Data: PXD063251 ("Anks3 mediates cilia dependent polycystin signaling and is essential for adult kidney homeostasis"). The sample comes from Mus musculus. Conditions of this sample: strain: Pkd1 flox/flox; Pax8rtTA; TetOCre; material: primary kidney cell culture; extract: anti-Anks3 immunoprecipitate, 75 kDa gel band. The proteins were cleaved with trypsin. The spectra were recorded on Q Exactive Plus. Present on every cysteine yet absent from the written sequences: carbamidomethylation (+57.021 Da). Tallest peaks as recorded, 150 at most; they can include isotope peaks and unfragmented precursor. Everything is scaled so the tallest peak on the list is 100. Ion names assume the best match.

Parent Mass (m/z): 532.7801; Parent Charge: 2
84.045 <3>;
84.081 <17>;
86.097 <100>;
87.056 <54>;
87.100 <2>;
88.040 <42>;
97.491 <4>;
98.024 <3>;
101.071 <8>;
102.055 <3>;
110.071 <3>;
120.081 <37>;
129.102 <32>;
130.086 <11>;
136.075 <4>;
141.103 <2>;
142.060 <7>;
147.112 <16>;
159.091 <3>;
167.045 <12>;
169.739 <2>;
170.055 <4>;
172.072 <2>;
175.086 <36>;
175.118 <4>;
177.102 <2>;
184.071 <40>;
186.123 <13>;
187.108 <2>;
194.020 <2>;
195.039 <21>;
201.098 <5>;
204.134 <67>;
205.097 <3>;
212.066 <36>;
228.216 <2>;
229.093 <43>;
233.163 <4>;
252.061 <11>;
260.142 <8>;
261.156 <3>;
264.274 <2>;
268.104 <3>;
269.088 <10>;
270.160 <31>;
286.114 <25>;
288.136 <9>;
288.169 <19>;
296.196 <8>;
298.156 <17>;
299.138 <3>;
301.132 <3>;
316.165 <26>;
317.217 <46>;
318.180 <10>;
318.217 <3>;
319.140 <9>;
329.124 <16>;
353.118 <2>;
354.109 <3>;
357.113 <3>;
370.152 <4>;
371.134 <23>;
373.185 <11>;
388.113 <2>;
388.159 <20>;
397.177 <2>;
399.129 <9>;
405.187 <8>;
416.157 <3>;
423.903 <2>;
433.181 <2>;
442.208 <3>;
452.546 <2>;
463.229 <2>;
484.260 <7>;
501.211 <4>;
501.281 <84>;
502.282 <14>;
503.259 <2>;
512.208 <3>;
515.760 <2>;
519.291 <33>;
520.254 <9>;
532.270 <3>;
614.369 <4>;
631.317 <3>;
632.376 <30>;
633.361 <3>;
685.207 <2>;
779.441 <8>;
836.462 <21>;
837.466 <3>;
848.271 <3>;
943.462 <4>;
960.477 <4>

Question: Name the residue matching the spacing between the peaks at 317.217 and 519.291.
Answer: The peaks are 202.074 apart, matching tryptophan (W) with oxidation with residue mass 202.074.

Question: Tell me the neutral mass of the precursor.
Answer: The expression (m/z − 1.00728) × 2 evaluates to 1063.546 Da.

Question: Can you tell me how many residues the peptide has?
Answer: 9 residues.

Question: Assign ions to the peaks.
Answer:
147.112,y1
204.134,y2
317.217,y3
519.291,y4
632.376,y5
779.441,y6
836.462,y7
229.093,b2
286.114,b3
433.181,b4
129.102,y1-H2O
130.086,y1-NH3
186.123,y2-H2O
187.108,y2-NH3
501.281,y4-H2O
212.066,b2-NH3
268.104,b3-H2O
269.088,b3-NH3
416.157,b4-NH3
87.056,a1
201.098,a2
405.187,a4
172.072,NG internal
177.102,GF-CO internal
205.097,GF internal
288.169,IW[Oxidation]-CO internal
316.165,IW[Oxidation] internal
318.180,GFI internal
319.140,NGF internal
373.185,W[Oxidation]IG internal
463.229,FIW[Oxidation] internal
520.254,GFIW[Oxidation] internal
84.081,imm K-NH3
86.097,imm L/I
120.081,imm F
159.091,imm W
87.100,imm L/I 13C
502.282,y4-H2O 13C
837.466,y7 13C

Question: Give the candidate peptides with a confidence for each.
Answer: NNGFIW[Oxidation]IGK [high]

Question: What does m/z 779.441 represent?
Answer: It is y6 at m/z 779.441: the last 6 residues (FIWIGK), charge 1+.